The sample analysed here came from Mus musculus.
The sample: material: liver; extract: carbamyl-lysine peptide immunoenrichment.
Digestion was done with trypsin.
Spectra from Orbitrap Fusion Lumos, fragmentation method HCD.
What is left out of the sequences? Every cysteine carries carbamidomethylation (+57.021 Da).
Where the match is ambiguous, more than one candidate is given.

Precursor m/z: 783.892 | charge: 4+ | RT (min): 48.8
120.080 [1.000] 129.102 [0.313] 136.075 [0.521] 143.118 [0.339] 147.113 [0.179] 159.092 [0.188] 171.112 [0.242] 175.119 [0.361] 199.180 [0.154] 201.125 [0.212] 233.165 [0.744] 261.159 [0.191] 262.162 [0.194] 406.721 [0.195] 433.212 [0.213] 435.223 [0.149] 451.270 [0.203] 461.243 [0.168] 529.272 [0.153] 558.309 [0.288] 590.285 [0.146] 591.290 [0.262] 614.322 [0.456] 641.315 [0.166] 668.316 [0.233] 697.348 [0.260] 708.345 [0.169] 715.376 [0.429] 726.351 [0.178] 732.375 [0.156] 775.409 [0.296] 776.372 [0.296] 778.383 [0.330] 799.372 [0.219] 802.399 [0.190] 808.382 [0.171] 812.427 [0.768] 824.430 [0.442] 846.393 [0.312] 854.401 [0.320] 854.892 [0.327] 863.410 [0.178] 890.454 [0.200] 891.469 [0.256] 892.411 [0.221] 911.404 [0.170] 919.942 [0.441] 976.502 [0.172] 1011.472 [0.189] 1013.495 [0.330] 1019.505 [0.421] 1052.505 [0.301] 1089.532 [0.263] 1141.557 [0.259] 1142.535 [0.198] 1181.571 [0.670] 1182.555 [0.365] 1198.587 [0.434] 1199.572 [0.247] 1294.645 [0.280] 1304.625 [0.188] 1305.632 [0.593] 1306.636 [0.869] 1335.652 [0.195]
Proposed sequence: GLLGTHSTGPMELLQFDHGQSNPTYYIR
Probability correct: 90%
Mods: none | Molecular formula: C139H210N38O43S | Matched intensity: 51% | Bonds covered: 17 of 27 | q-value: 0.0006 | Source protein: Acyl-CoA dehydrogenase family member 10 (Acad10, Q8K370) | Position in protein: 276-303 | Precursor neutral mass: 3131.539 Da | Order not shown by the fragments: G1-L2, L3-G9, F16-D17, S21-N22, Y26-I27
Marked peaks:
- imm. F, 120.08
- y6, 812.43
- b12, 1181.57
- imm. Y, 136.08
- y4, 614.32
- b9, 824.43
- y15++, 919.94
- y10, 1198.59
- y5, 715.38
- y1, 175.12
- a2, 143.12
- y8, 1013.50
- y14-NH3++, 854.89
- y14-H2O++, 854.40
- b11, 1052.51
- b13, 1294.65
- b12++, 591.29
- y9, 1141.56
- b2, 171.11
- y11++, 668.32
- y13++, 799.37
- y3, 451.27
- b17-H2O++, 890.45
- y6++, 406.72
- y11, 1335.65
- y14++, 863.41
- y16++, 976.50
- b10++, 461.24